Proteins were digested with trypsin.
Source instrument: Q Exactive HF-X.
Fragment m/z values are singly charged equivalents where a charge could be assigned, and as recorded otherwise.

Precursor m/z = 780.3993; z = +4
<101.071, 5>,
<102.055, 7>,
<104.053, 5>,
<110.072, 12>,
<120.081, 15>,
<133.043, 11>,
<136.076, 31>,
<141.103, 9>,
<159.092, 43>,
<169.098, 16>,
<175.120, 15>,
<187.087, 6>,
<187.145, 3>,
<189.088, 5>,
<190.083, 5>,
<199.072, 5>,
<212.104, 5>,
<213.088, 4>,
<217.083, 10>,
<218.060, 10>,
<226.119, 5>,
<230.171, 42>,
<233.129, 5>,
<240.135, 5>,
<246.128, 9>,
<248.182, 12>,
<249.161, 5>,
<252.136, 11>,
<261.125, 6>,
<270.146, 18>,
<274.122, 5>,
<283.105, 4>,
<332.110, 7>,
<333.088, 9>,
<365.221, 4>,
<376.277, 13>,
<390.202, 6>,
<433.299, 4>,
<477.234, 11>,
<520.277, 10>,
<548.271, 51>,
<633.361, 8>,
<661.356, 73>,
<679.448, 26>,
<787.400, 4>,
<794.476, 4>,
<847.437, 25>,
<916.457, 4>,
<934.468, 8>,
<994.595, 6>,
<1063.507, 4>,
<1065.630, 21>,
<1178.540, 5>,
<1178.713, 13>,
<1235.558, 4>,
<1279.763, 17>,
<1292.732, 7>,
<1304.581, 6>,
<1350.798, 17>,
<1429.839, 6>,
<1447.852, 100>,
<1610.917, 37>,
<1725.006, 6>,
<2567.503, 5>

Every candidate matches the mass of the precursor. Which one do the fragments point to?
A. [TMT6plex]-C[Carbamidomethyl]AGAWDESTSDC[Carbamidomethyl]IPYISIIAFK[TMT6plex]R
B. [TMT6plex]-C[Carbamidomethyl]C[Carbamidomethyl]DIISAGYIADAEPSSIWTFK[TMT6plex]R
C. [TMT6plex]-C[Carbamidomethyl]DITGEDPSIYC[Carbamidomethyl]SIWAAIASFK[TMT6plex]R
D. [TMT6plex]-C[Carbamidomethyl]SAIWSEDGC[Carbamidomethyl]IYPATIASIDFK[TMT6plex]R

Which one? D, [TMT6plex]-C[Carbamidomethyl]SAIWSEDGC[Carbamidomethyl]IYPATIASIDFK[TMT6plex]R. Series b and y, matched ions: 3 for A, 4 for B, 3 for C and 19 for D.

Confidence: secure
Ions assigned:
1447.85 → y11
661.36 → b4
548.27 → b3
159.09 → Imm-W
230.17 → whole tag
1610.92 → y12
136.08 → Imm-Y
679.45 → y3
847.44 → b5
1065.63 → y7
270.15 → int. PAT
1350.80 → y10
1279.76 → y9
169.10 → int. PA
120.08 → Imm-F
175.12 → y1
1178.71 → y8
133.04 → Imm-C(cam)
477.23 → b2
252.14 → int. PAT-18
217.08 → int. SE
218.06 → int. GC[Carbamidomethyl]
520.28 → a3
141.10 → int. PA-28
246.13 → int. C[Carbamidomethyl]I-28
333.09 → int. DGC[Carbamidomethyl]
934.47 → b6
633.36 → a4
102.06 → Imm-E
332.11 → int. SED
994.60 → y6
390.20 → b1
1429.84 → y11-18
261.13 → int. YP
199.07 → int. SE-18
274.12 → int. C[Carbamidomethyl]I
233.13 → int. YP-28
1178.54 → b8
189.09 → int. SE-28
794.48 → y4
916.46 → b6-18
1235.56 → b9
1063.51 → b7